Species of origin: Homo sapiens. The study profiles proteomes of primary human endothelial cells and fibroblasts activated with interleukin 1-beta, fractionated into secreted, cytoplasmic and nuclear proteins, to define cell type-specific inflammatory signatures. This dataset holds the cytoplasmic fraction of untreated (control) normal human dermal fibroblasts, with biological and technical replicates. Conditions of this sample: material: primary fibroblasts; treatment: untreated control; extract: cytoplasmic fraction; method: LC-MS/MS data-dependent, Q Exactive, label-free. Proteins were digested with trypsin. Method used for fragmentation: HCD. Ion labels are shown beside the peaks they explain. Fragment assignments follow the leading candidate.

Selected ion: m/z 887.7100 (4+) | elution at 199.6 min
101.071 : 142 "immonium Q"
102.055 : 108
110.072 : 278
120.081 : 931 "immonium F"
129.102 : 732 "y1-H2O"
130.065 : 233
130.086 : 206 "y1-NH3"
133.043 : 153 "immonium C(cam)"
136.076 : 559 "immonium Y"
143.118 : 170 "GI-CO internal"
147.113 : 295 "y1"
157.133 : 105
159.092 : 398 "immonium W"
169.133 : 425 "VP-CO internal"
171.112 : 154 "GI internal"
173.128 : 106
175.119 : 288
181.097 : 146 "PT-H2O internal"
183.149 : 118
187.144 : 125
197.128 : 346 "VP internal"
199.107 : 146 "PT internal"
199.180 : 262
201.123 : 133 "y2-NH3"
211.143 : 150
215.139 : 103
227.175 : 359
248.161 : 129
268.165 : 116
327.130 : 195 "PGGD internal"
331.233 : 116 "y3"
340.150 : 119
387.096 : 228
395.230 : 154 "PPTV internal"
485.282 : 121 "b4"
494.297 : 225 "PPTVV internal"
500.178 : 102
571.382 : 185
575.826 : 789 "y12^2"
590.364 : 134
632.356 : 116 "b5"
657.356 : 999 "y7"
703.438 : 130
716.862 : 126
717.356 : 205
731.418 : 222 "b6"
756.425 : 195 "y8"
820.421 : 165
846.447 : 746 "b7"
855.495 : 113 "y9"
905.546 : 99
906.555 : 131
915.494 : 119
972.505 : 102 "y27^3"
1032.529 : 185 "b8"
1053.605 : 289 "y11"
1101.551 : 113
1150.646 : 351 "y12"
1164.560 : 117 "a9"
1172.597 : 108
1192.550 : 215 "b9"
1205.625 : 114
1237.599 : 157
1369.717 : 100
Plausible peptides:
  RSIQFVDWC[+57.0215]PTGFKVGINYQPPTVVPGGDLAK via the M+1 peak: leaning
  RSIQFVDWC[+57.0215]PTGFKVGIN[+0.9840]YQPPTVVPGGDLAK: doubtful
  RSIQFVDWC[+57.0215]PTGFKVGINYQ[+0.9840]PPTVVPGGDLAK: doubtful